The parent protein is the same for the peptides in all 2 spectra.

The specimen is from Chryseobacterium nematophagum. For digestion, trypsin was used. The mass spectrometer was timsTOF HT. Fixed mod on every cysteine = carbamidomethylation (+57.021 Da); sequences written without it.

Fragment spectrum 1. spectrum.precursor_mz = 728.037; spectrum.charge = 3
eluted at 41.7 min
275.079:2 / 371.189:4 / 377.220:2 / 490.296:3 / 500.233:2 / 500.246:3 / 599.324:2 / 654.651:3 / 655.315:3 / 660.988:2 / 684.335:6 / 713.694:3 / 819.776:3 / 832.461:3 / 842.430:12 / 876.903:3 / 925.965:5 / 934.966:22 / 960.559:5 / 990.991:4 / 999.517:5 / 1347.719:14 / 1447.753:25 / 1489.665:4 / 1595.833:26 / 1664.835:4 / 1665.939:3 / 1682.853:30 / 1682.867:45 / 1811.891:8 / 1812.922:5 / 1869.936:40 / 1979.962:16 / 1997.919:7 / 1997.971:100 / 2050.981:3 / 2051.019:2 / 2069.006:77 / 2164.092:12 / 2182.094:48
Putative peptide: IAEGESFTCNIKENVLMVK (99%)
Identified fragments: 275.079 = int(CN) | 371.189 = b4 | 377.220 = y3 | 490.296 = y4 | 500.233 = b5 | 832.461 = y7 | 925.965 = y16-H2O^2 | 934.966 = y16^2 | 960.559 = y8 | 990.991 = y17-NH3^2 | 1347.719 = y11 | 1595.833 = y13 | 1664.835 = y14-H2O | 1682.867 = y14 | 1811.891 = y15 | 1979.962 = y17-H2O | 1997.971 = y17 | 2050.981 = y18-H2O | 2069.006 = y18 | 2182.094 = p

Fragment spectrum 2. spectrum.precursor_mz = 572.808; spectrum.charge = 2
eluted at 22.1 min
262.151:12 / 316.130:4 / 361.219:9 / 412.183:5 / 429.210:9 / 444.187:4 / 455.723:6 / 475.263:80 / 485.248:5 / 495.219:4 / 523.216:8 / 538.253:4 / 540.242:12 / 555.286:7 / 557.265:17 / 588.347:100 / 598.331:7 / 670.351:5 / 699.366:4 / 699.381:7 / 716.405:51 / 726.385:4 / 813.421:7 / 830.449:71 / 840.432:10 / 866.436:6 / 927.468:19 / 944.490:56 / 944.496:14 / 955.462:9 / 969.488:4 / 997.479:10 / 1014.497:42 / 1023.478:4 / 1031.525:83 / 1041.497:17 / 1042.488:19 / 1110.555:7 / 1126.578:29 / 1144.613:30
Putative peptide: ISNNQINVSR (99%)
Identified fragments: 262.151 = y2 | 361.219 = y3 | 412.183 = b4-NH3 | 429.210 = b4 | 444.187 = int(SNNQ) | 475.263 = y4 | 540.242 = b5-NH3 | 557.265 = b5 | 588.347 = y5 | 670.351 = b6 | 699.381 = y6-NH3 | 716.405 = y6 | 813.421 = y7-NH3 | 830.449 = y7 | 866.436 = b8-NH3 | 927.468 = y8-NH3 | 944.490 = y8 | 1014.497 = y9-NH3 | 1031.525 = y9 | 1144.613 = p

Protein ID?
T9SS C-terminal target domain-containing protein (D1632_17435, A0A3M7L7U5).

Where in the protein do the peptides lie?
IAEGESFTCNIKENVLMVK (147-165), ISNNQINVSR (931-940).

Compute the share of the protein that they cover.
29 of 965 residues, which is 3%.